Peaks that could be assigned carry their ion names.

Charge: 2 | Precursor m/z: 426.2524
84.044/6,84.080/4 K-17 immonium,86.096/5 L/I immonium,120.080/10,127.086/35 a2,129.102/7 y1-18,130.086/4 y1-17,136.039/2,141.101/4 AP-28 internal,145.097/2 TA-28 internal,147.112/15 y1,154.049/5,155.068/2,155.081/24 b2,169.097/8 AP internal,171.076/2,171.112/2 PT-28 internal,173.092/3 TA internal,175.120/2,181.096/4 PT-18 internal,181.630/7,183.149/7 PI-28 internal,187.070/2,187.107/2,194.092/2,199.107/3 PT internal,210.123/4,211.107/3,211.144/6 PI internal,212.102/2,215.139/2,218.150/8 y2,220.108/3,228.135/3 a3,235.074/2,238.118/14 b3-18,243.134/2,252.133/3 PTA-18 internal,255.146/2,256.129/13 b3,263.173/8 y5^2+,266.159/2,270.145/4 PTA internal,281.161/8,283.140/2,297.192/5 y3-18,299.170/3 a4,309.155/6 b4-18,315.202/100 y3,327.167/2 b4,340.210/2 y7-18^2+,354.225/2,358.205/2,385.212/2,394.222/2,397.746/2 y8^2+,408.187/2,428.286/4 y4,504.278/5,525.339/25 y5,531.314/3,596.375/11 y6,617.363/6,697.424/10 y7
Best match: GPTAPIPAK (near certain)
Mods: none | Chemical formula: C39H66N10O11 | Precursor error: -1.2 ppm | Observed mass: 850.490 Da | Order taken from the database: none

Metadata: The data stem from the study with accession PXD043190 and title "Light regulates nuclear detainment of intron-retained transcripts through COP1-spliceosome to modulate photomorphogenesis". Taxon: Arabidopsis thaliana. Sample conditions: genotype: DCS1 overexpression (YFP tag); treatment: immunoprecipitation bait DCS1 (YFP tag). The proteins underwent trypsin digestion. Instrument: Orbitrap Fusion; fragmentation: HCD.